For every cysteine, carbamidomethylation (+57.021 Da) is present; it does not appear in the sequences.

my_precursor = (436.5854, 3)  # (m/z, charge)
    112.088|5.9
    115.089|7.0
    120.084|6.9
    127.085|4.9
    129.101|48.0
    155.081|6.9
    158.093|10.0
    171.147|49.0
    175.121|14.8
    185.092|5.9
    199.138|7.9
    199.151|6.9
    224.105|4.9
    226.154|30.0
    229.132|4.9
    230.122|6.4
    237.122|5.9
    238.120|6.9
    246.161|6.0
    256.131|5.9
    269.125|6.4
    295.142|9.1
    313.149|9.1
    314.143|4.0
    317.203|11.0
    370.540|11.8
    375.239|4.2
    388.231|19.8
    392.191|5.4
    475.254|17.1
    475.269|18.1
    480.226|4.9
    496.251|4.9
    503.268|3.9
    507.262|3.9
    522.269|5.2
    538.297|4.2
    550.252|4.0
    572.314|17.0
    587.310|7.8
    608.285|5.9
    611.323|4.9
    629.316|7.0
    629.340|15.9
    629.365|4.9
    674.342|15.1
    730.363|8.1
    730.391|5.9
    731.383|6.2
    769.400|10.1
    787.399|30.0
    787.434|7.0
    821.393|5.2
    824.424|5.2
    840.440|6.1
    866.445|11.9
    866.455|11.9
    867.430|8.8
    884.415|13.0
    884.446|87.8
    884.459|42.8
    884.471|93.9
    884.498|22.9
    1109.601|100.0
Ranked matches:
* VVPKPGTGPSAAAR, 99%
Elemental formula: C57H98N18O17 | Monoisotopic mass: 1306.7357 Da | Mass error: -1.0 ppm | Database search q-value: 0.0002 | Neutral mass: 1306.734 Da
Ion assignments: y1 +R at 175.121; y4 +AAA at 388.231; y5 +S at 475.269; y6 +P at 572.314; y7 +G at 629.340; y8 +T at 730.391; y9 +G at 787.399; y10 +P at 884.459; y12 +PK at 1109.601; y12 3+ at 370.540; y1-NH3 at 158.093; y2-NH3 at 229.132; y7-H2O at 611.323; y9-H2O at 769.400; y10-H2O at 866.445; y10-NH3 at 867.430; a2 at 171.147; int. PGT-H2O at 238.120; int. PGT at 256.131; int. PGTG at 313.149; int. PKPGTG at 538.297; R-NH3 immonium at 112.088

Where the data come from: Recorded for this sample: organism: Mycobacterium bovis BCG; medium: Sauton medium; extract: SDS-PAGE gel band, in-gel trypsin digest. Peptides were generated by digestion with trypsin. Measurements were performed with TripleTOF 5600 as the instrument.